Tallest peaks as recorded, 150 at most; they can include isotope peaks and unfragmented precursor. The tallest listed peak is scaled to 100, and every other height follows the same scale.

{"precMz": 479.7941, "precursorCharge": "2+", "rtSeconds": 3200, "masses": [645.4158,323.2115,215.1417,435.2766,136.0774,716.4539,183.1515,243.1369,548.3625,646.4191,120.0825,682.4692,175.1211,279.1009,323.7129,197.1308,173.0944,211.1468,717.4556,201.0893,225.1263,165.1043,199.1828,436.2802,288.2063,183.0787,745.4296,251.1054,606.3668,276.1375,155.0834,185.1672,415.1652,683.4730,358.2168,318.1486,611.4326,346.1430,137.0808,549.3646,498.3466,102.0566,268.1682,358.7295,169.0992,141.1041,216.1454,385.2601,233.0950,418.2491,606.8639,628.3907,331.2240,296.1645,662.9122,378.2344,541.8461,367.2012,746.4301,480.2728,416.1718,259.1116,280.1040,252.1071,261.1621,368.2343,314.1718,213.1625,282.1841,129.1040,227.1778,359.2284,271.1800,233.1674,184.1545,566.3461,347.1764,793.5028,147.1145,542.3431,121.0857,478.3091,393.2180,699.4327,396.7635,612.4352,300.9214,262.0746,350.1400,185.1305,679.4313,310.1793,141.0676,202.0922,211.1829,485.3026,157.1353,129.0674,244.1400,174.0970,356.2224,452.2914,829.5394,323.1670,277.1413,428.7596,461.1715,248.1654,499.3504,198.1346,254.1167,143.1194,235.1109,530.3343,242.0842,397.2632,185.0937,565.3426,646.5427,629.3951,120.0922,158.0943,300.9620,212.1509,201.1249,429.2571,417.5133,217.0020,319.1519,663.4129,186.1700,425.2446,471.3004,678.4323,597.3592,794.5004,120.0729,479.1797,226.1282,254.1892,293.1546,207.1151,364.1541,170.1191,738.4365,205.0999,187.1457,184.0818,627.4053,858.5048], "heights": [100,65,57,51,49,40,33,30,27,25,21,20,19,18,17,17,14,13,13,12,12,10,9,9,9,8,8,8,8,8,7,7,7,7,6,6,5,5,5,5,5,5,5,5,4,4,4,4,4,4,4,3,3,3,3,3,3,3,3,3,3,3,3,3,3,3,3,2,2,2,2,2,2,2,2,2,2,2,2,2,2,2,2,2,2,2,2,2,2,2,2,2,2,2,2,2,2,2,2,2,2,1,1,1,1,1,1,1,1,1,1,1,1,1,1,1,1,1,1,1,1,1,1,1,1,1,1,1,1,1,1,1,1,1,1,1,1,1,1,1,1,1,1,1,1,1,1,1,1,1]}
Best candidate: ELAPIFIR
Certainty: 99%
Other contenders: none found
Measured neutral mass: 957.574 Da
Marked peaks:
ion	m/z
y1	175.12
y2	288.21
y3	435.28
y4	548.36
y5	645.42
y5²⁺	323.21
y6	716.45
y6²⁺	358.73
y7	829.54
b2	243.14
b3	314.17
y1-NH3	158.09
y2-NH3	271.18
y3-NH3	418.25
y5-NH3	628.39
y6-NH3	699.43
b2-H2O	225.13
b3-H2O	296.16
b4-H2O	393.22
a1	102.06
a2	215.14
int. AP-CO	141.10
int. LA-CO	157.14
int. AP	169.10
int. PI-CO	183.15
int. LA	185.13
int. PI	211.15
int. IF-CO	233.17
int. IF	261.16
int. LAP	282.18
int. PIF	358.22
int. APIF	429.26
int. PIFI	471.30
imm F	120.08
imm F+i	121.09
int. PI-CO+i	184.15
int. PI+i	212.15
a2+i	216.15
b2-H2O+i	226.13
b2+i	244.14
y5²⁺+i	323.71
y6²⁺+i	359.23
y3+i	436.28
y4+i	549.36
y5-NH3+i	629.40
y5+i	646.42
y6+i	717.46
Probably mixed in: FQAILPLR, charge 2, m/z 479.30; its peaks: b2 276.14, b3 347.18, y3 385.26, y4 498.35, y5 611.43, y6 682.47

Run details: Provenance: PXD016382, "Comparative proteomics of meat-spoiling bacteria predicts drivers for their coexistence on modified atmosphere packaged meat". The sample: material: bacterial cells; medium: meat simulation medium; time: exponential growth phase. The enzyme used for digestion was trypsin. For these measurements the instrument was Q Exactive HF-X and fragmentation was done by HCD.